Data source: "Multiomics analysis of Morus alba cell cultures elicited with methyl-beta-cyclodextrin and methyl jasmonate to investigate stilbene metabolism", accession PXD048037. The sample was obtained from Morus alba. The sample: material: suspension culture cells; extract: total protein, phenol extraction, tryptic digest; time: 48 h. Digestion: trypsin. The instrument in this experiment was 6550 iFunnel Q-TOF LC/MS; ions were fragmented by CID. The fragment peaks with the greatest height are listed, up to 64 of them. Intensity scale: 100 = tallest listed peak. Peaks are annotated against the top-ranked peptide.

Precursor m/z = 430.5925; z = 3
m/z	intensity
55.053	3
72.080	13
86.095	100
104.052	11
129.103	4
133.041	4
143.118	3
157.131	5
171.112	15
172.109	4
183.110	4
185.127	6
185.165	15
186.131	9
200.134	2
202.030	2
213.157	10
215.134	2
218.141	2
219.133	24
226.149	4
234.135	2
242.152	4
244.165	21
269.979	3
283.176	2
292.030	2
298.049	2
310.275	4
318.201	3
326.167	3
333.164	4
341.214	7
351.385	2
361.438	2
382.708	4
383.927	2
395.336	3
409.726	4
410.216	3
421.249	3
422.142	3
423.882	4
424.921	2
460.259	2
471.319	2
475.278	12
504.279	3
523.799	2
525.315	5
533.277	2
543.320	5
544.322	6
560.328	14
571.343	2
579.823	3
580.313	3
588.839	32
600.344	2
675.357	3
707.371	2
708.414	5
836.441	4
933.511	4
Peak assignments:
- imm. V, 72.08
- imm. L/I, 86.10
- y1-H2O+, 129.10
- a2+, 143.12
- b2+, 171.11
- b3+, 242.15
- y2+, 244.17
- b4+, 341.21
- y7-H2O++, 409.73
- y7-NH3++, 410.22
- p-NH3+++, 424.92
- y8++, 475.28
- b10++, 523.80
- y10++, 560.33
- y5+, 571.34
- y11++, 588.84
- y6+, 708.41
Proposed peptides:
1) LGAVLQHEVVPK (confidence 0.99)
Mods: none | Calculated mass: 1288.7503 Da | Explained intensity: 54% | Protein match: Mitochondrial outer membrane protein porin 2 (L484_009397, W9RIY9) | Location: 237-248 | Order not shown by the fragments: L5-Q6, E8-V10, P11-K12